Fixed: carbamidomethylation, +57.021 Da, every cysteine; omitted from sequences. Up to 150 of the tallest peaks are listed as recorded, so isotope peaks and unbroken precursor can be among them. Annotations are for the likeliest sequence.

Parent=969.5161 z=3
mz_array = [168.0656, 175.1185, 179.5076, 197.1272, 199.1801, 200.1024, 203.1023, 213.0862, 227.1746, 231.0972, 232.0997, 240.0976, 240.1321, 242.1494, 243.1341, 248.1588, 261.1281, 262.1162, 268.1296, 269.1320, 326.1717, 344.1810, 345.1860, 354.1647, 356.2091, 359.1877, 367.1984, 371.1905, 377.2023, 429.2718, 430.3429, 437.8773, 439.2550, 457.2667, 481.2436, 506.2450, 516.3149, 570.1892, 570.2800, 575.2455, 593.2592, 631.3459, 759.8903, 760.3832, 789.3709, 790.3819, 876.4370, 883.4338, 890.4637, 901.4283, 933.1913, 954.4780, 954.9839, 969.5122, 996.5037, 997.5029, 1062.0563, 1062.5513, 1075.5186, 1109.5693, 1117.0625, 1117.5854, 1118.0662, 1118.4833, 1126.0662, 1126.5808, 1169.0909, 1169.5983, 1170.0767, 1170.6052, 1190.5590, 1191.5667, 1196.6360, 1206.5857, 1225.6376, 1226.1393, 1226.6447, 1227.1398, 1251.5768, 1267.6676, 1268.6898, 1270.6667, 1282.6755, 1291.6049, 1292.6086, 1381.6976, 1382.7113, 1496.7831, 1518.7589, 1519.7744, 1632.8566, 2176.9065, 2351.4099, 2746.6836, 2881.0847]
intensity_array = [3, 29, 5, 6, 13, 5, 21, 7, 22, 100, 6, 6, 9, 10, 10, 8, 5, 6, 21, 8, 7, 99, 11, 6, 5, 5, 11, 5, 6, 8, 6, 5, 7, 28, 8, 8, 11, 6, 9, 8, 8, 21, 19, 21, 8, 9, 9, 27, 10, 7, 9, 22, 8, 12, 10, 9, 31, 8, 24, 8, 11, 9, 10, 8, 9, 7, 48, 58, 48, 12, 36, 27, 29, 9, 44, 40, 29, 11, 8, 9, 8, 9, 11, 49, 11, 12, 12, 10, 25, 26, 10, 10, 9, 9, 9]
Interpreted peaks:
175.12: y1 +R
516.31: y4 +LID
631.35: y5 +D
883.43: y7 +HD
996.50: y8 +L
1196.64: y10 +SL
1267.67: y11 +A
1381.70: y12 +N
1518.76: y13 +H
759.89: y13^2
954.48: y16^2 +EFI
1169.09: y20^2
1225.64: y21^2 +L
231.10: b2 +TE
344.18: b3 +L
457.27: b4 +L
1117.06: y19-NH3^2
213.09: b2-H2O
326.17: b3-H2O
439.26: b4-H2O
890.46: b16-H2O^2
203.10: a2
429.27: a4
969.51: precursor^3
199.18: int(LL-CO)
227.17: int(LL)
243.13: int(EL)
232.10: b2 M+1
345.19: b3 M+1
954.98: y16^2 M+1
997.50: y8 M+1
1169.60: y20^2 M+1
1226.14: y21^2 M+1
1226.64: y21^2 M+2
1227.14: y21^2 M+3
1382.71: y12 M+1
1519.77: y13 M+1
Top hit: TELLLSQTIEFIHNASLLHDDLIDR
Chance of being right: 0.99
Mods: none | Chemical formula: C129H208N34O42 | Theoretical neutral mass: 2905.5185 Da | Precursor error: +2.7 ppm | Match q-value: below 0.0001 | Protein: Octaprenyl diphosphate synthase (B9G79_15600, A0A1Z3NBS1) | Organism: Bdellovibrio bacteriovorus | Precursor neutral mass: 2905.526 Da

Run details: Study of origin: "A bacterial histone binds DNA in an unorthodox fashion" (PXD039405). Conditions of this sample: organism: Bdellovibrio bacteriovorus; material: cells; extract: whole cell extract; method: Q Exactive, HCD, 120 min gradient. Cleaved with trypsin. The method of fragmentation was HCD.